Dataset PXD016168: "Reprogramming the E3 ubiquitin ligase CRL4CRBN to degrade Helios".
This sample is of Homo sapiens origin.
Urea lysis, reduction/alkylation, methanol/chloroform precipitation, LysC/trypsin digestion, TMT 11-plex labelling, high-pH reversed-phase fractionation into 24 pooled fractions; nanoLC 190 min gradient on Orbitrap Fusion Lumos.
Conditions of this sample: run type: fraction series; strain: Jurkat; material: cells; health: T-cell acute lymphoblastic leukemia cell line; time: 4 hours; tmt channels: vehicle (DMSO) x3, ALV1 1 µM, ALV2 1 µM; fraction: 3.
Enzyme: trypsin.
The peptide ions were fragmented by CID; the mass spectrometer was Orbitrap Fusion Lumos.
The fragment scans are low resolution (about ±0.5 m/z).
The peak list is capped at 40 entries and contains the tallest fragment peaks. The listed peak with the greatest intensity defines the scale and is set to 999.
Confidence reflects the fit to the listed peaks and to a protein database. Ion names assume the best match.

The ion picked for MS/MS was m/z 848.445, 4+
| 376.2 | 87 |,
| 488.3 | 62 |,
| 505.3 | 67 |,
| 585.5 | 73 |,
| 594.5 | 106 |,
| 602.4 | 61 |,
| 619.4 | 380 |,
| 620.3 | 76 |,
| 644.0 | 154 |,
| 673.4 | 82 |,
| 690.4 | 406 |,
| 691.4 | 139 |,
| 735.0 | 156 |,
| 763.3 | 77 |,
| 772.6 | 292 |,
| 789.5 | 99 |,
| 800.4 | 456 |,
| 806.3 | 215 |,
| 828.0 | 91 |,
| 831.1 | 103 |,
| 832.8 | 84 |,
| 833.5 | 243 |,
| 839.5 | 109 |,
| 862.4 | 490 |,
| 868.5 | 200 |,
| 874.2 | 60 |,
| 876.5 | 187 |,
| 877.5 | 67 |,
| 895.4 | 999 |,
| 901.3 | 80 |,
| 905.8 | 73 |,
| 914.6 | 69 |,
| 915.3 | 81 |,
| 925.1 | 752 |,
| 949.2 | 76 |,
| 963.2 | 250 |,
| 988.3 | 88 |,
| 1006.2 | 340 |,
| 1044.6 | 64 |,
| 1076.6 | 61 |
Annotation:
- y1, 376.2
- y2, 505.3
- y3, 619.4
- y4, 690.4
- y5, 789.5
- y6, 876.5
- y8, 1076.6
- y15²⁺, 914.6
- y19³⁺, 763.3
- b13²⁺, 831.1
- b15²⁺, 949.2
- b18³⁺, 735.0
- b22³⁺, 868.5
- b23³⁺, 901.3
- b24³⁺, 925.1
- b25³⁺, 963.2
- b26³⁺, 1006.2
- y3-NH3, 602.4
- y4-NH3, 673.4
- b19³⁺ or y5-NH3, 772.6
- y20³⁺ or b20³⁺, 806.3
- y3 isotope, 620.3
- y4 isotope, 691.4
- y6 isotope, 877.5
Sequences that fit:
* (tmt)-PASNM(ox)QTETVMQPHVPHAITVSVANEK(tmt), weak, 55%
* (tmt)-PASNMQTETVM(ox)QPHVPHAITVSVANEK(tmt), weak, 45%
Taxon: Homo sapiens